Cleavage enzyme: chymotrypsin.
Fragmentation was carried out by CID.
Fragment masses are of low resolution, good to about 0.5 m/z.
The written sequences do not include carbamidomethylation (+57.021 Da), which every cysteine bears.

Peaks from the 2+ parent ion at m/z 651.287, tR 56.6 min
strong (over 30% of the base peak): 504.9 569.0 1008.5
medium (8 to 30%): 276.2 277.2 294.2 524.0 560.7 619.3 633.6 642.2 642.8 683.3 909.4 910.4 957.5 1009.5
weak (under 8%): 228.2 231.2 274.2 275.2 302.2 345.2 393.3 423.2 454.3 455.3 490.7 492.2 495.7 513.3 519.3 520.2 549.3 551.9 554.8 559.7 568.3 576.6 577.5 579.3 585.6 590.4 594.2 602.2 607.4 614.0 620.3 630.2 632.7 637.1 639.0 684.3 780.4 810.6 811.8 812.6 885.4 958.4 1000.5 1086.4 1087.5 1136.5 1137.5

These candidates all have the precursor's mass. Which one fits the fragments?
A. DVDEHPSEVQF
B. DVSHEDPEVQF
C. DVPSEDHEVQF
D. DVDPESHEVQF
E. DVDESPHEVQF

It is B, DVSHEDPEVQF.

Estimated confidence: secure
Peak assignments: 274.2 (a3), 276.2 (y2-H2O), 294.2 (y2), 302.2 (b3), 393.3 (y3), 504.9 (b9++), 568.3 (b5), 569.0 (b10++), 602.2 (y5-NH3), 619.3 (y5), 620.3 (y5 isotope), 642.2 (prec-H2O++), 683.3 (b6), 684.3 (b6 isotope), 780.4 (b7), 909.4 (b8), 910.4 (b8 isotope), 1000.5 (y8), 1008.5 (b9), 1009.5 (b9 isotope), 1136.5 (b10), 1137.5 (b10 isotope)